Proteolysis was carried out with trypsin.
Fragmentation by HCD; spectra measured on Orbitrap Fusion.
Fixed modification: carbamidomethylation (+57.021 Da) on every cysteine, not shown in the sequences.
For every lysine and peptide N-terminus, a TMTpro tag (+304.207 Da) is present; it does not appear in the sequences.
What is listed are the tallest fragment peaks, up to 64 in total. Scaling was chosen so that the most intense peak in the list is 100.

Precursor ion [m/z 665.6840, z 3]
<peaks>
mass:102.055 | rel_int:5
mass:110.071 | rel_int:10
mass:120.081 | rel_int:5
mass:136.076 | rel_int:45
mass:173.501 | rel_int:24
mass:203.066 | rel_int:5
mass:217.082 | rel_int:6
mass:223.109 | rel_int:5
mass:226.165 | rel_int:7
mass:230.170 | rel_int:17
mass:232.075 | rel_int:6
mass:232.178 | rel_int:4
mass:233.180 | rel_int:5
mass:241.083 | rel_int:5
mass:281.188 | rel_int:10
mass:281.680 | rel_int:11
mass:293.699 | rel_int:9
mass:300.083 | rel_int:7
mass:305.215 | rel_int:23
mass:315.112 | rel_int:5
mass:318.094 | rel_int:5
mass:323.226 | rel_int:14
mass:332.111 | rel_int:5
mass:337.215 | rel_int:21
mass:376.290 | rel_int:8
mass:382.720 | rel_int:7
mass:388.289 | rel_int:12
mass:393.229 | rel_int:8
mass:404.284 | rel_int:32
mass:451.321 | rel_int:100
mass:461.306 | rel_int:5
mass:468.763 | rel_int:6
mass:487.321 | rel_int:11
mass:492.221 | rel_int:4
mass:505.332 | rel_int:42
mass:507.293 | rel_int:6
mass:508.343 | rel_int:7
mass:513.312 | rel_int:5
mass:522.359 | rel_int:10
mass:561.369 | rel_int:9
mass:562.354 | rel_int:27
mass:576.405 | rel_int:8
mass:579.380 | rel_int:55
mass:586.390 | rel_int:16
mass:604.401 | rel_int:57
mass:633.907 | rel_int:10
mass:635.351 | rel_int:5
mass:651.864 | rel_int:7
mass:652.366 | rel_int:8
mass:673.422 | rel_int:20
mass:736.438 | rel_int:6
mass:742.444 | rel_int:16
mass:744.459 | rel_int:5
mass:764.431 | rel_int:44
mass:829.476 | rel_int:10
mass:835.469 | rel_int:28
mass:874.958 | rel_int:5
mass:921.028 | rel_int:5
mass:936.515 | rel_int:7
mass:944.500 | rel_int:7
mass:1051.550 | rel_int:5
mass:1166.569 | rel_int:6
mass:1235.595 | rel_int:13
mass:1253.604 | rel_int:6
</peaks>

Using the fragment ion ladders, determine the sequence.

For the precursor at m/z 665.6840 in charge state 3+, the neutral mass is 1994.030 Da.

y fragments, read from the C-terminus, starting with one water and one proton (19.018):
y1 451.321: +432.303 = K(+304.21)
y2 579.380: +128.059 = Q
y3 742.444: +163.064 = Y
y4 829.476: +87.032 = S
y5 944.500: +115.024 = D
MH+ minus the last y ion: 1050.54 = a gap (residues unknown)

The b ions, taken from the N-terminus, build up from a proton (1.007):
b1 404.284: +403.277 = V with the terminal +304.21
b2 505.332: +101.048 = T
b3 604.401: +99.069 = V
b4 764.431: +160.030 = C(+57.02)
b5 835.469: +71.038 = A
b6 936.515: +101.046 = T
b7 1051.550: +115.035 = D
b8 1166.569: +115.019 = D
b9 1253.604: +87.035 = S
End of the b ladder to MH+ - H2O: 723.42 = a gap (residues unknown)

matched_peptide = VTVCATDDSYQK; calculated_mass = 1994.028 Da.

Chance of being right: 99%
Ions assigned:
136.08	immonium Y
203.07	internal-DS
217.08	internal-TD
226.17	y1^2
232.08	internal-CA
281.68	y2-NH3^2
300.08	internal-DDS-H2O
305.22	cleaved tag
318.09	internal-DDS
332.11	internal-TDD
376.29	a1
404.28	b1
451.32	y1
487.32	b2-H2O
505.33	b2
561.37	y2-H2O
562.35	y2-NH3
576.41	a3
579.38	y2
586.39	b3-H2O
604.40	b3
736.44	a4
742.44	y3
764.43	b4
829.48	y4
835.47	b5
936.52	b6
944.50	y5
1051.55	b7
1166.57	b8
1235.60	b9-H2O
1253.60	b9